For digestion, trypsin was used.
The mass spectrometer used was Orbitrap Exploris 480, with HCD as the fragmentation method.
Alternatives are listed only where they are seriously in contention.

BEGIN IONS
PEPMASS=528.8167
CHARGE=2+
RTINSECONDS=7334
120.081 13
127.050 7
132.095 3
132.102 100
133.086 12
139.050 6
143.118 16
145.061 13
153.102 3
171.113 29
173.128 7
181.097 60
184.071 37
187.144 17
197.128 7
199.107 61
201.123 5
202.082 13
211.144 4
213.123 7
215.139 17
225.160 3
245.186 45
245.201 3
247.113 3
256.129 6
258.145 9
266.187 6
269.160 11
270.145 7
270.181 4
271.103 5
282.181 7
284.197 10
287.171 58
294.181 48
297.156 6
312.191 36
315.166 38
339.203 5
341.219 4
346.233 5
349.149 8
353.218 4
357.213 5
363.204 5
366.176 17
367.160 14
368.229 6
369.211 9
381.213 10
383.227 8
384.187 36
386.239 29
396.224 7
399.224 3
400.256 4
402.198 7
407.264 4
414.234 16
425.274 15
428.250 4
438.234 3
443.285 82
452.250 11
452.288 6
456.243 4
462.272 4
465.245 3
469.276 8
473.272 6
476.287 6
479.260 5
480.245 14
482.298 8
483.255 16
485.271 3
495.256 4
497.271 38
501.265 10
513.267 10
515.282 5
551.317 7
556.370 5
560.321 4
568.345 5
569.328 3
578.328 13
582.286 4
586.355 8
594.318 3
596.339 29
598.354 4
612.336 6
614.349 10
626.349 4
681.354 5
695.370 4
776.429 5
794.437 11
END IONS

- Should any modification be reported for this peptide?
  No modifications to list.

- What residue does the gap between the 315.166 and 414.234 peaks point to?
  The gap equals 99.068 and corresponds to valine (V), which has a residue mass of 99.068.

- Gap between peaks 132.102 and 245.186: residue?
  They sit 113.084 apart, and that matches leucine or isoleucine (L/I) (residue mass 113.084).

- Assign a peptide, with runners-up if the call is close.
  GSGLVSIPTIL
Reliability: confident, 99%

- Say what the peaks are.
  y1: 132.102
y2: 245.186
y3: 346.233
y4: 443.285
y5: 556.370
b2: 145.061
b3: 202.082
b4: 315.166
b5: 414.234
b6: 501.265
b7: 614.349
y4-H2O: 425.274
b2-H2O: 127.050
b3-H2O: 184.071
b4-H2O: 297.156
b5-H2O: 396.224
b6-H2O: 483.255
b7-H2O: 596.339
b9-H2O: 794.437
a4: 287.171
a5: 386.239
a6: 473.272
a7: 586.355
internal SGL: 258.145
internal GLV: 270.181
internal IPT-H2O: 294.181
internal IPT: 312.191
internal SGLV: 357.213
internal SIPT: 399.224

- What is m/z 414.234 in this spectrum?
  The ion b5 gives the peak at m/z 414.234; it corresponds to the first 5 residues (GSGLV), charge 1+.

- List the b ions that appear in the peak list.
  b2, b3, b4, b5, b6 and b7.

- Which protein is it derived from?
  Uncharacterized protein (AXG93_773s1860, A0A176WCI0), residues 67 to 77.